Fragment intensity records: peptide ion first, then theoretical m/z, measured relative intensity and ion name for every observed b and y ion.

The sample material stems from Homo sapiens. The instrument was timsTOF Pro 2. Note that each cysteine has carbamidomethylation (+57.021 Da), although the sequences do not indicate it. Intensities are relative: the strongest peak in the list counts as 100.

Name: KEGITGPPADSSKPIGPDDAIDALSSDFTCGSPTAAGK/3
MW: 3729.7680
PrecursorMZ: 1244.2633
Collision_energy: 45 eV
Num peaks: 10
529.30 61 b5
544.31 61 y6
586.32 100 b6
874.45 73 b18^2
966.49 29 b10
1140.55 25 b12
1173.59 46 b24^2
1211.54 94 y12
1268.65 72 b13
1385.60 69 y14

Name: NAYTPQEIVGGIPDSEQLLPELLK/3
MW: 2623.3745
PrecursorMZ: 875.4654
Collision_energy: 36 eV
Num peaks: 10
373.28 69 y3
691.38 6 y12^2
712.46 100 y6
804.35 12 b7
804.95 29 y15^2
825.54 52 y7
917.44 29 b8
1082.65 44 y9
1130.55 27 b11
1243.63 51 b12

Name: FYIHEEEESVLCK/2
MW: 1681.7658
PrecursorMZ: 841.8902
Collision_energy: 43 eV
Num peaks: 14
307.14 100 y2
311.14 51 b2
420.23 62 y3
561.28 70 b4
606.33 44 y5
819.37 70 b6
864.41 52 y7
993.46 51 y8
1077.45 43 b8
1122.50 22 y9
1164.48 41 b9
1259.56 62 y10
1263.55 43 b10
1372.64 14 y11

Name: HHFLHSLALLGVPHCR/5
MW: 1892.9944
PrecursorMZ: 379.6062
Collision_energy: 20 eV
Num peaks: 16
285.13 100 y4^2
335.15 42 y2
336.67 40 b5^2
380.19 34 b6^2
419.72 39 y7^2
436.73 40 b7^2
472.21 27 y3
472.25 21 b8^2
528.79 37 b9^2
535.28 22 b4
569.26 50 y4
613.84 39 b11^2
672.34 26 b5
725.35 25 y6
838.44 23 y7
943.49 12 b8